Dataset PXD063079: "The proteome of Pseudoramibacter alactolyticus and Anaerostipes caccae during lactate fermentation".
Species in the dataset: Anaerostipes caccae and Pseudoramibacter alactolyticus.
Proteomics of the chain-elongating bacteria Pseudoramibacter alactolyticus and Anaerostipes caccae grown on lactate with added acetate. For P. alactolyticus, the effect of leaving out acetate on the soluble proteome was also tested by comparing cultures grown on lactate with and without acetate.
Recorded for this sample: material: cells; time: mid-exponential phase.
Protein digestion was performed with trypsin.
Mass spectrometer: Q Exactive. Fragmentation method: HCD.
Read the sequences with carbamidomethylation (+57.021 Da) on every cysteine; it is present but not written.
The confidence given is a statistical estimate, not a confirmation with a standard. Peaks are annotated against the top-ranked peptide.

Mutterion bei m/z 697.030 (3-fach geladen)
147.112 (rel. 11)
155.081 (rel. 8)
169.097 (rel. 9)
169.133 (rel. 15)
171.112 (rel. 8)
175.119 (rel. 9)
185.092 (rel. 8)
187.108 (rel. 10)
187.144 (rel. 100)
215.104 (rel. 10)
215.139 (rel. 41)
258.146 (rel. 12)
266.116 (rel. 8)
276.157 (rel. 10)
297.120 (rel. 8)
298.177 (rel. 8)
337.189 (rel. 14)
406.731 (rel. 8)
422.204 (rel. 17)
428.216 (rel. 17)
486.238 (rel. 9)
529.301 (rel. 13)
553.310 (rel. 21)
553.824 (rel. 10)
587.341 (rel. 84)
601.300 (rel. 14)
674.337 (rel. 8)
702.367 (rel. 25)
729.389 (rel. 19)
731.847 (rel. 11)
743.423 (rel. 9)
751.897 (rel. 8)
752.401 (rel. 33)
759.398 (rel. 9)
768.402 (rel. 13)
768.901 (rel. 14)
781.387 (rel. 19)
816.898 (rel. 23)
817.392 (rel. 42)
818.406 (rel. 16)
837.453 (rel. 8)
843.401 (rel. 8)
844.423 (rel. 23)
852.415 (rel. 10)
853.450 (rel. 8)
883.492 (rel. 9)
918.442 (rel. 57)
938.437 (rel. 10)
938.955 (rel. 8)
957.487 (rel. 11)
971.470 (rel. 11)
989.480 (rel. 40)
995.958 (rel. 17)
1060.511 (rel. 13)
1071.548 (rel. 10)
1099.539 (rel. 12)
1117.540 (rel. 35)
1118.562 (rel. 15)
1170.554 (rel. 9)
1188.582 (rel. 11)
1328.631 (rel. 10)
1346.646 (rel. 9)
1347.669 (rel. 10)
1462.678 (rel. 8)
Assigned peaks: {"y1+": 147.112, "y2+": 276.157, "y5+": 587.341, "y6+": 702.367, "y7+": 817.392, "y8+": 918.442, "y9+": 989.480, "y10+": 1060.511, "y11+": 1117.540, "y12+": 1188.582, "y14+": 1346.646, "b2+": 215.139, "b7+": 743.423, "y2-H2O+": 258.146, "y9-H2O+": 971.470, "y9-H2O++": 486.238, "y11-H2O+": 1099.539, "y12-H2O+": 1170.554, "y14-H2O+": 1328.631, "b3-H2O+": 298.177, "b9-H2O+": 883.492, "a2+": 187.144, "internal-VS-H2O": 169.097, "internal-VS": 187.108}
Likeliest peptide: TITTLNVSAAGAATDDPTIEK
Confidence in the match: confident, 99%
Modified residues: none
Calculated mass: 2088.0586 Da
Intensity explained: 53%
Cleavages seen: 12 of 20
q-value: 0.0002
Taxon: Anaerostipes caccae
Measured neutral mass: 2088.068 Da
Likely co-fragmented peptide: VDGNAAVDFENIDKAPEER/3 at m/z 697.00, with y1+ 175.119, b2+ 215.104, y6+ 729.389, y7+ 844.423, y9+ 1071.548, y12+ 1462.678